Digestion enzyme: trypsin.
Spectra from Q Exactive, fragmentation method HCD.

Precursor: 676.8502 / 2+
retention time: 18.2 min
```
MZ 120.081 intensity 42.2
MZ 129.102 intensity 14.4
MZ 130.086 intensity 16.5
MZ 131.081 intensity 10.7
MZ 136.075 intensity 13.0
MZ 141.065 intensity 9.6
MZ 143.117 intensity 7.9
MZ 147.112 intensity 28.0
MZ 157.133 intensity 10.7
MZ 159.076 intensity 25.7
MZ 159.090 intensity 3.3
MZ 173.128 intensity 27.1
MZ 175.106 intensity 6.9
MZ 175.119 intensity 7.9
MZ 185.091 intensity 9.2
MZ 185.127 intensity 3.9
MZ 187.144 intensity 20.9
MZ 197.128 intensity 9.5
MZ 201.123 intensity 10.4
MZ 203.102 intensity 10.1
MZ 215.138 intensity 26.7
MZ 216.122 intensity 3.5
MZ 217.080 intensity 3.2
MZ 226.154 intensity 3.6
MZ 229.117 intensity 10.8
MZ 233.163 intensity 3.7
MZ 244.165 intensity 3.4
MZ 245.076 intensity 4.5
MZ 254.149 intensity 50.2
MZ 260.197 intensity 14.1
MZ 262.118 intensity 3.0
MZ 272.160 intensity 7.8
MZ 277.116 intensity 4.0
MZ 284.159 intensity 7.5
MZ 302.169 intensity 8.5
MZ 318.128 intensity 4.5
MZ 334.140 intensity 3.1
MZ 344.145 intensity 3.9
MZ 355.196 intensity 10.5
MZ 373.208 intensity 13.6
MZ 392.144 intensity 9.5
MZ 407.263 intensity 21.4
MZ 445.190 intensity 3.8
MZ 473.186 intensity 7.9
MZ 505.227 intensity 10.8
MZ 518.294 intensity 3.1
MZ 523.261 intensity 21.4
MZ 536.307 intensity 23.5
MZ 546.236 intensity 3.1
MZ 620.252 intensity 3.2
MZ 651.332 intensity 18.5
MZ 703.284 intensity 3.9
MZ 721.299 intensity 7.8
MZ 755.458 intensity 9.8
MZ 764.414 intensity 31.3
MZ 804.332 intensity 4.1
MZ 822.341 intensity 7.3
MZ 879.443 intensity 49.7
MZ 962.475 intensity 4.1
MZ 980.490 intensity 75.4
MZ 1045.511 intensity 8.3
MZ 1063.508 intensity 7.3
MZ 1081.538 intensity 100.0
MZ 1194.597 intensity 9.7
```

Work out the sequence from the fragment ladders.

Taking the precursor at m/z 676.8502 with its charge of 2+, we get a neutral mass of 1351.686 Da.

y ladder as read from the C-terminus, with water plus a proton (19.018) as the base:
y1 147.112: +128.094 = K
y2 260.197: +113.085 = L/I
y3 407.263: +147.066 = F
y4 536.307: +129.044 = E
y5 651.332: +115.025 = D
y6 764.414: +113.082 = L/I
y7 879.443: +115.029 = D
y8 980.490: +101.047 = T
y9 1081.538: +101.048 = T
End of the y ladder to MH+: 271.16 = unidentified residues

b ions read from the N-terminal end; the starting point is a proton (1.007):
b2 159.076: +158.069 = a gap, perhaps A + S, or G + T
b3 272.160: +113.084 = L/I
b4 373.208: +101.048 = T

That gives <158.069>LTTDLDEFLK; these steps do not settle the rest. L = Leu or Ile.

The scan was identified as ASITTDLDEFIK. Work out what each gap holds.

Gap 158.069 -> AS (158.069)
Whole peptide: calculated 1351.687 Da, measured 1351.686.

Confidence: 0.99
Fragment ions:
- imm(F), 120.08
- y1-H2O, 129.10
- y1-NH3, 130.09
- a2, 131.08
- b2-H2O, 141.07
- y1, 147.11
- b2, 159.08
- internal SI-CO, 173.13
- internal TT-CO, 175.11
- internal TT-H2O, 185.09
- internal IT-CO, 187.14
- internal IT-H2O, 197.13
- internal SI, 201.12
- internal TT, 203.10
- internal IT, 215.14
- internal TD, 217.08
- internal DL, 229.12
- a3, 244.17
- internal DE, 245.08
- b3-H2O, 254.15
- y2, 260.20
- b3, 272.16
- internal EF, 277.12
- internal SIT-H2O, 284.16
- internal SIT, 302.17
- internal TTD, 318.13
- internal DLD, 344.15
- b4-H2O, 355.20
- b4, 373.21
- internal DEF, 392.14
- y3, 407.26
- internal TDLD, 445.19
- internal DLDE, 473.19
- internal LDEF, 505.23
- y4-H2O, 518.29
- y4, 536.31
- y5, 651.33
- y6, 764.41
- y7, 879.44
- y8-H2O, 962.48
- y8, 980.49
- y9, 1081.54